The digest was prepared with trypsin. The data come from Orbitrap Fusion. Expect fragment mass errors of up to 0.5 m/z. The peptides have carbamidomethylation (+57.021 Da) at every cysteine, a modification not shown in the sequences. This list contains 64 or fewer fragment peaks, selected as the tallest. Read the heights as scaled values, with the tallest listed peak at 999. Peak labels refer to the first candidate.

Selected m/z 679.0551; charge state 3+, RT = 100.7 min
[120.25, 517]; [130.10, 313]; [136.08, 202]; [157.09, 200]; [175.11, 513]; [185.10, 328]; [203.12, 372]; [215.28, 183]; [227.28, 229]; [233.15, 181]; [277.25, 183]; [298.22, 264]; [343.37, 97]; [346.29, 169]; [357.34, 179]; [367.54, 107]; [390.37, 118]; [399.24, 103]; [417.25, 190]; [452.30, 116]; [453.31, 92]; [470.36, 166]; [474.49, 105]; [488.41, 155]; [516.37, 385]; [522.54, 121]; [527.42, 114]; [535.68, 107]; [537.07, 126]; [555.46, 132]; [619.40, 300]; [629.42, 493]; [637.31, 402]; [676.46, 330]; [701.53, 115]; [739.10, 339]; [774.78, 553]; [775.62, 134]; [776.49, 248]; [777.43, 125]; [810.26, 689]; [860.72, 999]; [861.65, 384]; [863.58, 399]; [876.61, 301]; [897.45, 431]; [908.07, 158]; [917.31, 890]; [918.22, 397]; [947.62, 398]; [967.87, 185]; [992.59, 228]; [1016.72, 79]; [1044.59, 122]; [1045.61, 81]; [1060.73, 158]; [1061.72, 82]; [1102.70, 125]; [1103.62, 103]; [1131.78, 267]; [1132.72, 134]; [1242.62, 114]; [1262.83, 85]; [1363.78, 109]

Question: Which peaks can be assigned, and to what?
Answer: [(346.29, "y3 +AKK"), (619.40, "y6 +SSV"), (676.46, "y7 +G"), (876.61, "y9 +SI"), (947.62, "y10 +A"), (474.49, "y10++"), (1060.73, "y11 +L"), (1131.78, "y12 +A"), (1262.83, "y13 +M"), (1363.78, "y14 +T"), (739.10, "y15++ +L"), (774.78, "y16++ +A"), (810.26, "y17++ +A"), (860.72, "y18++ +T"), (917.31, "y19++ +L"), (967.87, "y20++ +T"), (203.12, "b2 +TT"), (417.25, "b4 +LT"), (130.10, "y1-NH3"), (908.07, "y19-H2O++"), (298.22, "b3-H2O"), (399.24, "b4-H2O"), (470.36, "b5-H2O"), (175.11, "a2"), (488.41, "b5 or b10++"), (1061.72, "y11 13C"), (1132.72, "y12 13C")]

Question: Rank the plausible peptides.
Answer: TTLTAALTMALASIGSSVAKK (confident, 99%)

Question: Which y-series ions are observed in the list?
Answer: y3, y6, y7, y9, y10, y11, y12, y13, y14, y15, y16, y17, y18, y19 and y20.

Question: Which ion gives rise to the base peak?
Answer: Identity of m/z 860.72: y18++ - the last 18 residues (TAALTMALASIGSSVAKK), charge 2+.

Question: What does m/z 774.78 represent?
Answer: m/z 774.78 is assigned as y16++, that is, the last 16 residues (ALTMALASIGSSVAKK), charge 2+.

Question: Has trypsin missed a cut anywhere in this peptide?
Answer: 1 skipped, after K20.